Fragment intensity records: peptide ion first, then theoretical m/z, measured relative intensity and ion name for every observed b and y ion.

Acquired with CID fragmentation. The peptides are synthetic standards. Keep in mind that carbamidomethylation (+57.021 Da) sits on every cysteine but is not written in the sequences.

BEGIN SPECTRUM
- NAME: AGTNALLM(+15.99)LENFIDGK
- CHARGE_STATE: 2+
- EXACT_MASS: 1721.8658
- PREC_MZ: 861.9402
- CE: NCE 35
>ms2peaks
319.161	226 [y3]
344.156	23 [b4]
415.194	84 [b5]
432.245	143 [y4]
468.245	8 [y8 2+]
528.278	134 [b6]
541.763	1 [y9 2+]
579.314	229 [y5]
598.305	14 [y10 2+]
641.362	125 [b7]
654.847	12 [y11 2+]
690.366	15 [y12 2+]
693.357	466 [y6]
747.387	57 [y13 2+]
788.397	128 [b8]
797.911	42 [y14 2+]
822.399	482 [y7]
826.422	8 [y15 2+]
901.481	107 [b9]
935.483	500 [y8]
1030.524	165 [b10]
1082.519	882 [y9]
1144.567	122 [b11]
1195.603	999 [y10]
1291.635	154 [b12]
1308.687	417 [y11]
1379.724	109 [y12]
1404.719	226 [b13]
1493.767	13 [y13]
1519.746	175 [b14]
1576.768	17 [b15]
1594.815	9 [y14]
END SPECTRUM

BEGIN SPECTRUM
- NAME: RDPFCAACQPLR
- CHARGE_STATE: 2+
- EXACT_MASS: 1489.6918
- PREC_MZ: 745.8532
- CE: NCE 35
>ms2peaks
272.135	403 [b2]
288.203	35 [y2]
369.188	47 [b3]
374.166	32 [b6 2+]
385.256	110 [y3]
408.213	20 [y7 2+]
409.684	42 [b7 2+]
488.229	14 [y8 2+]
513.314	42 [y4]
516.257	92 [b4]
553.729	74 [b9 2+]
602.255	24 [b10 2+]
610.289	61 [y10 2+]
658.797	56 [b11 2+]
667.803	107 [y11 2+]
673.345	114 [y5]
676.287	25 [b5]
815.419	57 [y7]
818.361	48 [b7]
975.450	63 [y8]
978.392	51 [b8]
1106.451	166 [b9]
1122.518	15 [y9]
1203.503	2 [b10]
1219.571	999 [y10]
1316.587	146 [b11]
1334.598	60 [y11]
END SPECTRUM

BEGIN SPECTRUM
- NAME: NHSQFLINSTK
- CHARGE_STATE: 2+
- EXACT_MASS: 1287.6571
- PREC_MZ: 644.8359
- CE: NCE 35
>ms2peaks
248.160	27 [y2]
252.109	415 [b2]
335.193	72 [y3]
338.205	3 [y6 2+]
339.141	71 [b3]
364.180	6 [b6 2+]
411.740	5 [y7 2+]
420.722	8 [b7 2+]
449.235	246 [y4]
467.200	53 [b4]
477.743	7 [b8 2+]
519.285	5 [y9 2+]
521.259	12 [b9 2+]
562.320	171 [y5]
571.783	11 [b10 2+]
587.814	320 [y10 2+]
614.268	90 [b5]
675.404	144 [y6]
727.352	112 [b6]
822.472	265 [y7]
840.436	149 [b7]
950.531	405 [y8]
954.479	60 [b8]
1037.563	999 [y9]
1041.511	24 [b9]
1142.559	20 [b10]
1174.621	2 [y10]
END SPECTRUM

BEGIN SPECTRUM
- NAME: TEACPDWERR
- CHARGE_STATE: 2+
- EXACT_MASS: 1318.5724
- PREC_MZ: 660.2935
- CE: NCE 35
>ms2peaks
231.098	83 [b2]
302.135	86 [b3]
331.220	183 [y2]
381.188	8 [y5 2+]
429.714	90 [y6 2+]
460.263	25 [y3]
462.165	135 [b4]
509.730	53 [y7 2+]
545.248	999 [y8 2+]
646.342	678 [y4]
674.245	94 [b6]
761.369	14 [y5]
858.422	79 [y6]
860.324	25 [b7]
989.367	89 [b8]
1018.452	15 [y7]
1089.489	5 [y8]
1145.468	79 [b9]
END SPECTRUM

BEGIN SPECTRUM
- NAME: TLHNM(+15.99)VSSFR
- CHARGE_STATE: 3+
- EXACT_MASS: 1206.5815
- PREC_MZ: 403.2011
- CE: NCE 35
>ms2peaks
175.119	336 [y1]
205.113	11 [y3 2+]
215.139	39 [b2]
248.629	49 [y4 2+]
298.164	88 [y5 2+]
307.142	166 [b5 2+]
322.187	70 [y2]
352.198	25 [b3]
356.676	445 [b6 2+]
371.681	102 [y6 2+]
409.219	328 [y3]
428.703	41 [y7 2+]
443.708	10 [b8 2+]
466.241	31 [b4]
496.251	999 [y4]
497.232	388 [y8 2+]
517.242	33 [b9 2+]
553.774	56 [y9 2+]
595.320	87 [y5]
613.276	114 [b5]
712.345	37 [b6]
742.355	1 [y6]
799.377	3 [b7]
886.409	1 [b8]
END SPECTRUM

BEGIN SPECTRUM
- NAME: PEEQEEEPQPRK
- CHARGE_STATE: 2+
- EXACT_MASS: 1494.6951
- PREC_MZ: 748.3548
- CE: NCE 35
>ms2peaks
227.103	54 [b2]
303.214	10 [y2]
356.145	155 [b3]
377.714	1 [y6 2+]
400.267	212 [y3]
442.235	5 [y7 2+]
484.204	122 [b4]
506.757	7 [y8 2+]
528.325	34 [y4]
570.786	25 [y9 2+]
613.246	137 [b5]
625.378	999 [y5]
635.307	316 [y10 2+]
675.302	146 [b11 2+]
699.828	136 [y11 2+]
742.289	15 [b6]
754.421	110 [y6]
871.332	306 [b7]
883.463	280 [y7]
968.384	19 [b8]
1012.506	217 [y8]
1096.443	151 [b9]
1140.564	120 [y9]
1193.496	8 [b10]
1269.607	110 [y10]
1349.597	13 [b11]
1398.650	18 [y11]
END SPECTRUM

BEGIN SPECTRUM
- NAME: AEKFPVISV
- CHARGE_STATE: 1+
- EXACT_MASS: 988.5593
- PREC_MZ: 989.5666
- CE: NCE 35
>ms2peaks
318.202	30 [y3]
329.182	18 [b3]
417.271	11 [y4]
476.250	192 [b4]
514.324	595 [y5]
573.303	8 [b5]
661.392	248 [y6]
672.372	269 [b6]
785.456	999 [b7]
789.487	240 [y7]
872.488	360 [b8]
918.529	11 [y8]
END SPECTRUM

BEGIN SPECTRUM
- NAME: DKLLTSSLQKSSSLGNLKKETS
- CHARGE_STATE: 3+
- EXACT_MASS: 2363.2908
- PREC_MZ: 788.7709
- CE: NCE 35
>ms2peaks
244.129	29 [b2]
286.176	11 [b5 2+]
336.140	7 [y3]
353.211	10 [y6 2+]
357.213	67 [b3]
373.208	9 [b7 2+]
410.232	7 [y7 2+]
464.235	53 [y4]
470.297	92 [b4]
495.285	25 [y9 2+]
538.801	19 [y10 2+]
571.345	60 [b5]
582.317	23 [y11 2+]
592.330	62 [y5]
601.343	32 [b11 2+]
625.833	77 [y12 2+]
644.859	45 [b12 2+]
658.377	41 [b6]
688.375	55 [b13 2+]
689.880	56 [y13 2+]
705.414	62 [y6]
744.917	174 [b14 2+]
745.409	174 [b7]
753.910	429 [y14 2+]
773.428	119 [b15 2+]
810.452	42 [y15 2+]
819.457	36 [y7]
830.449	46 [b16 2+]
853.968	101 [y16 2+]
858.493	31 [b8]
876.479	127 [y8]
886.991	65 [b17 2+]
897.484	321 [y17 2+]
948.008	766 [y18 2+]
951.039	70 [b18 2+]
986.552	60 [b9]
989.563	41 [y9]
1004.550	999 [y19 2+]
1015.086	104 [b19 2+]
1061.092	781 [y20 2+]
1076.595	47 [y10]
1079.608	73 [b20 2+]
1114.647	29 [b10]
1125.139	4 [y21 2+]
1163.627	35 [y11]
1201.679	14 [b11]
1250.659	31 [y12]
1288.711	6 [b12]
1375.743	5 [b13]
1378.754	10 [y13]
1488.827	1 [b14]
1506.812	2 [y14]
1545.848	7 [b15]
1619.896	1 [y15]
1772.975	1 [b17]
END SPECTRUM

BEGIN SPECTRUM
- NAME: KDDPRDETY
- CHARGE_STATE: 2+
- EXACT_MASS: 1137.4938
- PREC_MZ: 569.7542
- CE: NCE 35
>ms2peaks
182.081	134 [y1]
244.129	39 [b2]
283.129	49 [y2]
306.659	19 [b5 2+]
342.153	128 [y5 2+]
359.156	330 [b3]
364.172	23 [b6 2+]
412.171	64 [y3]
428.693	31 [b7 2+]
448.193	36 [y7 2+]
456.209	44 [b4]
479.217	183 [b8 2+]
505.707	49 [y8 2+]
612.310	80 [b5]
683.299	54 [y5]
727.337	175 [b6]
780.352	999 [y6]
856.380	67 [b7]
895.379	66 [y7]
957.427	28 [b8]
1010.406	138 [y8]
END SPECTRUM

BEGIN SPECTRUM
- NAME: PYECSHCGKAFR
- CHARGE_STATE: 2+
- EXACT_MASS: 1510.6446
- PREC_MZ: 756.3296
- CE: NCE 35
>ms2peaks
261.123	77 [b2]
322.187	58 [y2]
387.647	8 [b6 2+]
390.166	166 [b3]
393.224	245 [y3]
438.219	40 [y7 2+]
481.735	13 [y8 2+]
496.173	30 [b8 2+]
521.319	58 [y4]
550.197	125 [b4]
560.221	35 [b9 2+]
561.750	108 [y9 2+]
578.341	345 [y5]
595.740	41 [b10 2+]
626.271	413 [y10 2+]
637.229	53 [b5]
707.803	437 [y11 2+]
738.372	999 [y6]
774.288	150 [b6]
875.430	327 [y7]
934.318	124 [b7]
962.463	309 [y8]
991.340	65 [b8]
1119.435	187 [b9]
1122.493	348 [y9]
1190.472	29 [b10]
1251.536	161 [y10]
1337.540	110 [b11]
1414.599	24 [y11]
END SPECTRUM

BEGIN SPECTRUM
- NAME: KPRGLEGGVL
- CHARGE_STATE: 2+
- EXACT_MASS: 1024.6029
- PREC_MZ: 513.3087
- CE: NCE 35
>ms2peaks
226.155	11 [b2]
231.170	11 [y2]
276.684	1 [b5 2+]
288.192	1 [y3]
341.206	12 [b6 2+]
345.213	9 [y4]
369.716	19 [b7 2+]
382.256	12 [b3]
398.227	60 [b8 2+]
400.735	1 [y8 2+]
439.278	110 [b4]
447.761	999 [b9 2+]
449.261	18 [y9 2+]
474.256	4 [y5]
552.362	19 [b5]
587.340	1 [y6]
644.361	3 [y7]
681.404	48 [b6]
738.426	14 [b7]
795.447	37 [b8]
800.462	21 [y8]
894.516	39 [b9]
897.515	50 [y9]
END SPECTRUM

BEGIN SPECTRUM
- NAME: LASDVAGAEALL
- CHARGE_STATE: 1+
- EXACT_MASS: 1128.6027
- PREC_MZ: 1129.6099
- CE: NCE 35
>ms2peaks
316.223	1 [y3]
387.187	3 [b4]
445.266	14 [y4]
486.256	11 [b5]
516.303	3 [y5]
557.293	34 [b6]
573.324	31 [y6]
614.314	39 [b7]
644.361	85 [y7]
685.352	105 [b8]
743.430	38 [y8]
814.394	311 [b9]
858.457	8 [y9]
885.431	670 [b10]
945.489	26 [y10]
998.515	999 [b11]
1016.526	132 [y11]
END SPECTRUM

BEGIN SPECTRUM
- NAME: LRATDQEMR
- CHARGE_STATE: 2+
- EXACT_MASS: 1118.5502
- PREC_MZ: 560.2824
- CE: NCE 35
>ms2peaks
175.119	108 [y1]
270.192	93 [b2]
279.156	6 [b5 2+]
282.134	2 [y4 2+]
306.159	954 [y2]
341.230	14 [b3]
343.185	10 [b6 2+]
390.171	9 [y6 2+]
407.706	16 [b7 2+]
425.690	21 [y7 2+]
435.202	29 [y3]
442.277	43 [b4]
503.740	62 [y8 2+]
557.304	73 [b5]
563.261	107 [y4]
678.288	46 [y5]
685.363	72 [b6]
779.335	72 [y6]
814.405	999 [b7]
850.372	293 [y7]
945.446	211 [b8]
END SPECTRUM